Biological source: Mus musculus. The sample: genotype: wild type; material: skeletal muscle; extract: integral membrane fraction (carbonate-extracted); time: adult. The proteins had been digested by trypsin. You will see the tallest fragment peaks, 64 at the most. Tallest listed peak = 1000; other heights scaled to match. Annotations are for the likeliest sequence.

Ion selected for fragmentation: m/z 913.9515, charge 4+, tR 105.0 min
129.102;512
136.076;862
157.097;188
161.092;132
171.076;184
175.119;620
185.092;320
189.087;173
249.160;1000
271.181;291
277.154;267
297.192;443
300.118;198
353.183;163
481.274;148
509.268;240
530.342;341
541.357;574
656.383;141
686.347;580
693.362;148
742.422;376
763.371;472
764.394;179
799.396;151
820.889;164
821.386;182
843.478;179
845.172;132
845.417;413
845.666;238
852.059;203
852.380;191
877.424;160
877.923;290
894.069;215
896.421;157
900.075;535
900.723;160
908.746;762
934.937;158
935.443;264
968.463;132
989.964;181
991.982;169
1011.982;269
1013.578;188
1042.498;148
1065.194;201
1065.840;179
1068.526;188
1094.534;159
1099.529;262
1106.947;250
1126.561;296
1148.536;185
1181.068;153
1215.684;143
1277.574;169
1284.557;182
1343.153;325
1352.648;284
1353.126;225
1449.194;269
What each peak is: y1 at 175.119, y4 at 541.357, y4²⁺ at 271.181, y5 at 656.383, y15²⁺ at 763.371, y16²⁺ at 820.889, y17²⁺ at 877.424, y18²⁺ at 934.937, b2 at 277.154, a2 at 249.160, internal PAK at 297.192, internal PSPA at 353.183, internal PSPAK at 481.274, internal PAKPD at 509.268, immonium Y at 136.076, y16²⁺+i at 821.386, y17²⁺+i at 877.923, y18²⁺+i at 935.443
Proposed peptides:
- YLPSPAKPDPNLYNTLDLN(deam)GGKGGPGDEDDPLRR	0.60
Measured neutral mass: 3651.777 Da